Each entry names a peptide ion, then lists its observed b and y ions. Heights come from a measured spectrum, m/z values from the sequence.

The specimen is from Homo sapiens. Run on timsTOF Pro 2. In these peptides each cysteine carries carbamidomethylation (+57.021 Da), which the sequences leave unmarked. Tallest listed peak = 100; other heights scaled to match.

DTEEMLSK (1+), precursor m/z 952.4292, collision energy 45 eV
475.167 72 b(4)
478.269 100 y(4)
606.208 58 b(5)
719.292 60 b(6)
736.355 82 y(6)
806.324 26 b(7)
837.402 41 y(7)

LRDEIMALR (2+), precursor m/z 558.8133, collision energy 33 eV
288.203 49 y(2)
385.219 34 b(3)
490.281 18 y(4)
514.262 49 b(4)
603.365 35 y(5)
627.346 41 b(5)
732.407 32 y(6)
758.387 100 b(6)
829.424 67 b(7)
847.434 66 y(7)
942.508 83 b(8)

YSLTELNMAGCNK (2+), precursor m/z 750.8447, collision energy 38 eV
251.103 81 b(2)
465.234 50 b(4)
478.208 80 y(4)
549.245 56 y(5)
594.277 37 b(5)
680.285 37 y(6)
707.361 46 b(6)
794.328 100 y(7)
821.404 55 b(7)
907.412 46 y(8)
952.444 31 b(8)
1036.455 14 y(9)
1137.503 56 y(10)
1250.587 73 y(11)
1337.619 43 y(12)

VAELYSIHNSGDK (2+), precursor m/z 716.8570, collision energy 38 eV
300.155 14 b(3)
319.161 72 y(3)
406.193 55 y(4)
413.239 33 b(4)
520.236 73 y(5)
576.303 47 b(5)
657.295 100 y(6)
770.379 94 y(7)
857.411 35 y(8)
1020.474 97 y(9)
1133.559 47 y(10)
1171.574 49 b(11)
1262.601 72 y(11)
1286.601 42 b(12)

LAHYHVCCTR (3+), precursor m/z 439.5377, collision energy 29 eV
416.681 66 y(6)(2+)
436.197 60 y(3)
521.223 34 b(8)(2+)
596.228 100 y(4)
695.296 51 y(5)
832.355 54 y(6)
995.419 98 y(7)

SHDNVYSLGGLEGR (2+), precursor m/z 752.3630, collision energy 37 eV
225.098 83 b(2)
340.125 100 b(3)
454.168 91 b(4)
531.289 82 y(5)
553.237 91 b(5)
588.310 61 y(6)
701.394 54 y(7)
716.300 49 b(6)
788.426 96 y(8)
916.416 5 b(8)
951.489 58 y(9)
973.437 27 b(9)
1050.558 28 y(10)
1164.601 50 y(11)
1279.628 21 y(12)

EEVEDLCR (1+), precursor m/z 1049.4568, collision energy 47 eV
448.234 38 y(3)
563.261 36 y(4)
715.314 100 b(6)
791.372 71 y(6)
920.414 68 y(7)

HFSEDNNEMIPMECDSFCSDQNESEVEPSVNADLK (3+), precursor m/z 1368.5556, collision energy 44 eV
501.209 21 b(4)
560.304 90 y(5)
616.236 47 b(5)
659.372 38 y(6)
746.404 69 y(7)
829.897 43 y(15)(2+)
843.457 47 y(8)
930.927 85 y(17)(2+)
972.500 33 y(9)
973.365 38 b(8)
1010.942 45 y(18)(2+)
1104.405 31 b(9)
1217.489 100 b(10)
1265.521 54 y(22)(2+)
1287.469 50 b(21)(2+)
1287.643 41 y(12)
1330.042 49 y(23)(2+)
1444.089 65 y(25)(2+)
1445.582 65 b(12)
1500.631 27 y(26)(2+)
1566.583 58 b(26)(2+)
1631.105 13 b(27)(2+)

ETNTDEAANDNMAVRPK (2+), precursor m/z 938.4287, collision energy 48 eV
400.267 100 y(3)
446.188 40 b(4)
499.335 48 y(4)
561.215 29 b(5)
570.372 42 y(5)
690.258 14 b(6)
815.456 25 y(7)
832.332 47 b(8)
1115.563 63 y(10)
1186.600 58 y(11)
1315.642 54 y(12)
1430.669 26 y(13)
1531.717 49 y(14)